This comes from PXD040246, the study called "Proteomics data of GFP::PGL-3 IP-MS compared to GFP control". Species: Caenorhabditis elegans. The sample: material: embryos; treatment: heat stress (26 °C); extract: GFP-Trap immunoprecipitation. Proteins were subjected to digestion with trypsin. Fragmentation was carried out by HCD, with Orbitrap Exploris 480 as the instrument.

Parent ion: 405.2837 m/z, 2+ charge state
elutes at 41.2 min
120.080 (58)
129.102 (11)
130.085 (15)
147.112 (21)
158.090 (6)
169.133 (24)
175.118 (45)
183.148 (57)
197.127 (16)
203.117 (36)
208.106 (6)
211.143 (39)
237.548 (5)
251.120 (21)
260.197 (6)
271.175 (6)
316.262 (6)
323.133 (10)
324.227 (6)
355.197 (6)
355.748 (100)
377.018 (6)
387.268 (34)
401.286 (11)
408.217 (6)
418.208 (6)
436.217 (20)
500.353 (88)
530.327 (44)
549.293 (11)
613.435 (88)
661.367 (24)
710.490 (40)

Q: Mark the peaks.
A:
y6++	355.75
y4+	500.35
y5+	613.44
int PL-CO	183.15
y1+	175.12
y6+	710.49
int PL	211.14
y3+	387.27
a2+	169.13
b2+	197.13
int PLI	324.23
y1-NH3+	158.09

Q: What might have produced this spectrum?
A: VPLIIVR (firm)

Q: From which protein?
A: Poly(A) RNA polymerase mitochondrial-like central palm domain-containing protein (CELE_F43H9.3, Q20377), residues 170 to 176.

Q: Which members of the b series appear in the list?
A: b2.